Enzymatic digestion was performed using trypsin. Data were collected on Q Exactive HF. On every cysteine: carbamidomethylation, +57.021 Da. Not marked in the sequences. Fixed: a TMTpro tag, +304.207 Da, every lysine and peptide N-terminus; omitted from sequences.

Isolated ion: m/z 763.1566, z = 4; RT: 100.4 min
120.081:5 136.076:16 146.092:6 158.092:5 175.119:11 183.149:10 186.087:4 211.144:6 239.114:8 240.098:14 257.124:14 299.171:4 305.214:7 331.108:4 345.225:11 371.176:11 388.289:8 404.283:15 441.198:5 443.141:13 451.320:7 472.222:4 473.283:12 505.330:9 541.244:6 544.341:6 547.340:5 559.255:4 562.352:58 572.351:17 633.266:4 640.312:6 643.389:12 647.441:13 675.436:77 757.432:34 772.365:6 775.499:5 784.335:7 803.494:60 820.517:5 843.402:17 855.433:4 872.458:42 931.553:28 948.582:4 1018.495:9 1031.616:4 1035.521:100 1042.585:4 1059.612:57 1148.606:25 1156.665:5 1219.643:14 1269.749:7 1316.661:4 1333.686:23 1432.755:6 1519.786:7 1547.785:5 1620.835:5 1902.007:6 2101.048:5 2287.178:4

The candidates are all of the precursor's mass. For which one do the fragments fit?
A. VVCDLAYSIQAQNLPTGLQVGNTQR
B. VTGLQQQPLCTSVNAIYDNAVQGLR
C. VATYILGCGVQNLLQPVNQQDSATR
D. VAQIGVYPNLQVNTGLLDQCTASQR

B fits best.

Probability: 99%
Interpreted peaks:
y1+ +R: 175.119
y3+ +GL: 345.225
y4+ +Q: 473.283
y5+ +V: 572.351
y6+ +A: 643.389
y7+ +N: 757.432
y8+ +D: 872.458
y9+ +Y: 1035.521
y10+ +I: 1148.606
y11+ +A: 1219.643
y12+ +N: 1333.686
y13+ +V: 1432.755
y14+ +S: 1519.786
y15+ +T: 1620.835
b1+ +V: 404.283
b2+ +T: 505.330
b3+ +G: 562.352
b4+ +L: 675.436
b5+ +Q: 803.494
b6+ +Q: 931.553
b7+ +Q: 1059.612
b8+ +P: 1156.665
b9+ +L: 1269.749
b15+: 1902.007
y1-NH3+: 158.092
y8-NH3+: 855.433
y9-NH3+: 1018.495
y12-NH3+: 1316.661
y19-H2O+: 2101.048
b3-H2O+: 544.341
b7-NH3+: 1042.585
a4+: 647.441
a5+: 775.499
a7+: 1031.616
int PL-CO: 183.149
int NA: 186.087
int PL: 211.144
int QQ: 257.124
int GLQ: 299.171
int PLC: 371.176
int PLCT: 472.222
int PLCTS: 559.255
imm Y: 136.076
cleaved tag: 305.214